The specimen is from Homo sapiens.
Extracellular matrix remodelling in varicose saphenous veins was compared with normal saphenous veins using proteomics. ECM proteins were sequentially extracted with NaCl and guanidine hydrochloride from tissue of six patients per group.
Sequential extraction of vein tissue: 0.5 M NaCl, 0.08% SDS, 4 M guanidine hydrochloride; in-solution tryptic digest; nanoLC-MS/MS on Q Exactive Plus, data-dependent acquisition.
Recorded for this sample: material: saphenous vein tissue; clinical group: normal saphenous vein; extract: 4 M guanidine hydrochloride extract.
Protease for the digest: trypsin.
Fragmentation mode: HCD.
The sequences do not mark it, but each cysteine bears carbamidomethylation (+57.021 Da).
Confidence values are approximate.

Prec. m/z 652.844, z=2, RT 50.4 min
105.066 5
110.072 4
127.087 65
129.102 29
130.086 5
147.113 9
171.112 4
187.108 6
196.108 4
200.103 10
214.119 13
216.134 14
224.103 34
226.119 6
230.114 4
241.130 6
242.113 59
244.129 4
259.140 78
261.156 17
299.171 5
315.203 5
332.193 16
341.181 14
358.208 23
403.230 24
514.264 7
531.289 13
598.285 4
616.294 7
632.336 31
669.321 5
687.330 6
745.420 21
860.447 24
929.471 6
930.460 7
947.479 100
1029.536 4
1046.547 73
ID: (+43.01)-SKVSDLTQAANK, 0.99
Mods: carbamylation on the N-terminus
Monoisotopic mass: 1303.6732 Da
Bond coverage: 10 of 11
Organism: Homo sapiens
Order taken from the database: S1-K2
Fragment annotation:
147.113 → y1+
261.156 → y2+
332.193 → y3+
403.230 → y4+
531.289 → y5+
632.336 → y6+
745.420 → y7+
860.447 → y8+
947.479 → y9+
1046.547 → y10+
259.140 → b2+
358.208 → b3+
129.102 → y1-H2O+
130.086 → y1-NH3+
244.129 → y2-NH3+
514.264 → y5-NH3+
929.471 → y9-H2O+
930.460 → y9-NH3+
241.130 → b2-H2O+
242.113 → b2-NH3+
341.181 → b3-NH3+
187.108 → internal VS
200.103 → internal QA
230.114 → internal TQ
315.203 → internal KVS